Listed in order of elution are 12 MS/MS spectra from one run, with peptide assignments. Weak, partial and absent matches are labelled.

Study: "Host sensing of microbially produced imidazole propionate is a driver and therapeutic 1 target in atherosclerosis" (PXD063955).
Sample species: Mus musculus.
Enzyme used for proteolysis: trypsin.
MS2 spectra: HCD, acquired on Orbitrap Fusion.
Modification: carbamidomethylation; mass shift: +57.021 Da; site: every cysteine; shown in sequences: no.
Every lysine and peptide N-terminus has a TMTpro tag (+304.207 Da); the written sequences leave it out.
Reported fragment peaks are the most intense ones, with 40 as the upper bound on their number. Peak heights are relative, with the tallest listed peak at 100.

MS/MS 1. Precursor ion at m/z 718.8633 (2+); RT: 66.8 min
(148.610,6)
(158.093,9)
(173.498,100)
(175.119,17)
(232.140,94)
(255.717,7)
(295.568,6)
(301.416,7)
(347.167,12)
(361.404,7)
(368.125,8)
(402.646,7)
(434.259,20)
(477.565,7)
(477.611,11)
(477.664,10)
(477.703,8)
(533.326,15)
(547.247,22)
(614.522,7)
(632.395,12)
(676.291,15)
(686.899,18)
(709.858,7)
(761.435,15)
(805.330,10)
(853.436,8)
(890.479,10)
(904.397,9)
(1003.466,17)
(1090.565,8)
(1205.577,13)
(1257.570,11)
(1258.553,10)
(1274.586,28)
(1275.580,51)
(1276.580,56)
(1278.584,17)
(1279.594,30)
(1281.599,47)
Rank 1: GRGGEEEGEGR
Reliability: low, 50%
Other candidates: n/a
Measured neutral mass: 1435.712 Da
Ions assigned: 175.119 is y_1, 232.140 is y_2, 547.247 is y_5, 676.291 is y_6, 805.330 is y_7, 761.435 is b_5, 890.479 is b_6, 1205.577 is b_9, 158.093 is y_1-17, 709.858 is parent-18^2+

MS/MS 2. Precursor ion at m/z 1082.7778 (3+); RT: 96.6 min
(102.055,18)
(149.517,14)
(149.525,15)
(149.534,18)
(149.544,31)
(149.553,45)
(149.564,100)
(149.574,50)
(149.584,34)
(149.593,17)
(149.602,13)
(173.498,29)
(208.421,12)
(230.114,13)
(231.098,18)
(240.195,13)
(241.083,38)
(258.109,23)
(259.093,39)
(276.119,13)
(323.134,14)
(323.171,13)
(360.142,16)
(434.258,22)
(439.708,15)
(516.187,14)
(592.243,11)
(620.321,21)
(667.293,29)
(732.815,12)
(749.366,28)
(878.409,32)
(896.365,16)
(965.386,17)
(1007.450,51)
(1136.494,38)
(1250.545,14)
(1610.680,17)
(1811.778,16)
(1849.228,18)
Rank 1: no peptide assigned
Measured neutral mass: 3245.312 Da

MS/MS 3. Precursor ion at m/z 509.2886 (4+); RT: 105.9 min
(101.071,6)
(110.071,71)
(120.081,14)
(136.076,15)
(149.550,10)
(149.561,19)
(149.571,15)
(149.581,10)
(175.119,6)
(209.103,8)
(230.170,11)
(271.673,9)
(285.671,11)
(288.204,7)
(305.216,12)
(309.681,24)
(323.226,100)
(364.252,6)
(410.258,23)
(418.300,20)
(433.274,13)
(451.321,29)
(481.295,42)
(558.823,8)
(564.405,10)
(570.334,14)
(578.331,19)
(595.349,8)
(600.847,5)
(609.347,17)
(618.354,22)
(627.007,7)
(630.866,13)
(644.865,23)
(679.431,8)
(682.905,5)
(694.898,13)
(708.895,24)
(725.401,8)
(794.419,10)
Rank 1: no confident match
Measured neutral mass: 2033.125 Da

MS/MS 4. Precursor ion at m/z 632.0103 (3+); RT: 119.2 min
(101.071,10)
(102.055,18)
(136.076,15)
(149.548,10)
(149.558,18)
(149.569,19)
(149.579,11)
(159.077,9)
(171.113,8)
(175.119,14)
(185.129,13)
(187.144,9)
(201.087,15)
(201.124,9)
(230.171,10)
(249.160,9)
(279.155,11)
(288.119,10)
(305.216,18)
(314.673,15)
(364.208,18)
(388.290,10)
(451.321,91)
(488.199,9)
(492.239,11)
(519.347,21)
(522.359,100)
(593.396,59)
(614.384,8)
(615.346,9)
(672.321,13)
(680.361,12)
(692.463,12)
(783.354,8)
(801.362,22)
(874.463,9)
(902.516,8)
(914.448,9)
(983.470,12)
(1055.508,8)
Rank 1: not identified
Measured neutral mass: 1893.009 Da

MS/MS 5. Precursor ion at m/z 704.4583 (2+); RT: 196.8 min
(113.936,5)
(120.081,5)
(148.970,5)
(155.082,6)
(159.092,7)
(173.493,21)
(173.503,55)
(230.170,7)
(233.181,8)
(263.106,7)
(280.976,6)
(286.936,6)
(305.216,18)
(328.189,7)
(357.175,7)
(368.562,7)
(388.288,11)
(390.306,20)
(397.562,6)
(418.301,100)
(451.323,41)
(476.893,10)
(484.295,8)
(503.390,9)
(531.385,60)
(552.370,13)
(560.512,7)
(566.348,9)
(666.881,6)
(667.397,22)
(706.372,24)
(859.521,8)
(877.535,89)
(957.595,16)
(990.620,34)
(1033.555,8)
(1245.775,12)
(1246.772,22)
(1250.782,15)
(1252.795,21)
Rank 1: LLPLTDK
Reliability: moderate, 70%
Other candidates: n/a
Measured neutral mass: 1406.902 Da
Ions assigned: 451.323 is y_1, 566.348 is y_2, 667.397 is y_3, 877.535 is y_5, 990.620 is y_6, 418.301 is b_1, 531.385 is b_2, 957.595 is b_6, 859.521 is y_5-18, 390.306 is a_1, 503.390 is a_2, 305.216 is intact tag

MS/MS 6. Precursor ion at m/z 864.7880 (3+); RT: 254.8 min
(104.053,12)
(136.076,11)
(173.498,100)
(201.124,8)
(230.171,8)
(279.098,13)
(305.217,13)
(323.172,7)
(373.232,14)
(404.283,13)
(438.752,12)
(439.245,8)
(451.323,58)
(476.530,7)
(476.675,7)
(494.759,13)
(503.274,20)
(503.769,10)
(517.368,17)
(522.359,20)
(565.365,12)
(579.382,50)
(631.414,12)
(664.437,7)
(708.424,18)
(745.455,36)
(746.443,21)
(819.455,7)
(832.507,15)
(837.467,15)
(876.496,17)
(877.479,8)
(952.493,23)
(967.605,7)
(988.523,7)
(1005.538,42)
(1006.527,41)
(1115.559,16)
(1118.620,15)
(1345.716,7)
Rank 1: not identified
Measured neutral mass: 2591.342 Da

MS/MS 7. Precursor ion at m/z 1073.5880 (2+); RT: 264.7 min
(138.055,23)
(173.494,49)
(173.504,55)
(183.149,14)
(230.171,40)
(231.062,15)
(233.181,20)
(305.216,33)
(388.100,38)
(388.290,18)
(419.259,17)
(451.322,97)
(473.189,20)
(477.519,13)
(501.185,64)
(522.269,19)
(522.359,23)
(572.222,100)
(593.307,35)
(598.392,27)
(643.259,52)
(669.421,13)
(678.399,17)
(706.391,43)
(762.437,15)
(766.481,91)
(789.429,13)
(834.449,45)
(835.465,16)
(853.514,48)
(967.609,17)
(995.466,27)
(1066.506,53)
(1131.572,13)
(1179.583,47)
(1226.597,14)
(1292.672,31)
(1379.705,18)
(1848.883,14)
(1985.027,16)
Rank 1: unidentified
Measured neutral mass: 2145.161 Da

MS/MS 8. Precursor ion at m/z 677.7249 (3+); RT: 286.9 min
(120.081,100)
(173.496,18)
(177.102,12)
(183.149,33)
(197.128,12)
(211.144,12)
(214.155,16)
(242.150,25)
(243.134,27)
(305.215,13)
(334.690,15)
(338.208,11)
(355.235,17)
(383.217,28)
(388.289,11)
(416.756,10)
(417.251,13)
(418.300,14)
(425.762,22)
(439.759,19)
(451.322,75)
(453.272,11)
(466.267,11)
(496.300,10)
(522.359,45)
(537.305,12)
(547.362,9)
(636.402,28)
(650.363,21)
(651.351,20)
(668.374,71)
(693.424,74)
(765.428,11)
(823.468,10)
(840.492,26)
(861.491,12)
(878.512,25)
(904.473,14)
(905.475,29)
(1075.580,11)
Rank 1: unassigned
Measured neutral mass: 2030.153 Da

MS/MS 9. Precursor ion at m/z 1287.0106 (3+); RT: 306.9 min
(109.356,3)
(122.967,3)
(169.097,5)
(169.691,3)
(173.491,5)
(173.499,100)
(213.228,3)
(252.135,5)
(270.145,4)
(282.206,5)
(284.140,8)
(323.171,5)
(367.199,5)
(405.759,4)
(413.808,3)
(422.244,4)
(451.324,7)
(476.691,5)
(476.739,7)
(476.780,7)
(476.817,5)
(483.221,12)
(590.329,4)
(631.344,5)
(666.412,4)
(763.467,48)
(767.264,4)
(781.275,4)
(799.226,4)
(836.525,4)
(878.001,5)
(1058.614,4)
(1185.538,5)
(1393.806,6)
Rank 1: no peptide assigned
Measured neutral mass: 3858.010 Da

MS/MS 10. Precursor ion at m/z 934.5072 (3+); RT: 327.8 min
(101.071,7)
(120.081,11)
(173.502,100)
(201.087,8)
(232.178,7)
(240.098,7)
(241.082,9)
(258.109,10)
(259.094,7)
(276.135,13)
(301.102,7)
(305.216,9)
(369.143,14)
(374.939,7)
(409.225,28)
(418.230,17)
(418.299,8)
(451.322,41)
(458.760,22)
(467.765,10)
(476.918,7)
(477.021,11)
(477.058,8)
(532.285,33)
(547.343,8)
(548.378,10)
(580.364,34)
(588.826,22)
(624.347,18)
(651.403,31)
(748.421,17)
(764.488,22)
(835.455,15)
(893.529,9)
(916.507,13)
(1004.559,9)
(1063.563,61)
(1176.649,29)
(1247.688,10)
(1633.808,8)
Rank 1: unassigned
Measured neutral mass: 2800.500 Da

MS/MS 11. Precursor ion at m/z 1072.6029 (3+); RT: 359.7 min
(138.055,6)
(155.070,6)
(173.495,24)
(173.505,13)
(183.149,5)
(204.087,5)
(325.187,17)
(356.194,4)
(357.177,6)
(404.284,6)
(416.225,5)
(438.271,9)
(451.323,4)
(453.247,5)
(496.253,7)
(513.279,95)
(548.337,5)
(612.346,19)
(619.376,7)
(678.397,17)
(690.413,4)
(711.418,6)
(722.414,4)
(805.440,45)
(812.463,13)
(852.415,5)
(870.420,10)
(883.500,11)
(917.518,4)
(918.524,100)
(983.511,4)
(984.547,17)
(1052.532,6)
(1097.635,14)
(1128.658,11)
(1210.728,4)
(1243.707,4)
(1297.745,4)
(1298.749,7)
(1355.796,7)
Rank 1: unidentified
Measured neutral mass: 3214.787 Da

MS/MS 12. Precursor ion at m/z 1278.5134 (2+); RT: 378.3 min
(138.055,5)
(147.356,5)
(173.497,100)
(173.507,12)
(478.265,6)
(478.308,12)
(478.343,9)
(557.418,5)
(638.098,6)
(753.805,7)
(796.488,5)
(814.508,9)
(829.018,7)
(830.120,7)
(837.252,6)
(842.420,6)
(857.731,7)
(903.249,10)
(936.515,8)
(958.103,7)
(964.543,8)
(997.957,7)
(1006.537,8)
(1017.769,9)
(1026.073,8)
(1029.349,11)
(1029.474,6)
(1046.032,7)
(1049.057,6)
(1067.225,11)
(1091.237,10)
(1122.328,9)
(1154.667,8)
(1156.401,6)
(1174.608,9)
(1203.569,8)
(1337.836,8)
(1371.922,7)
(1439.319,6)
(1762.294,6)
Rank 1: unidentified
Measured neutral mass: 2555.012 Da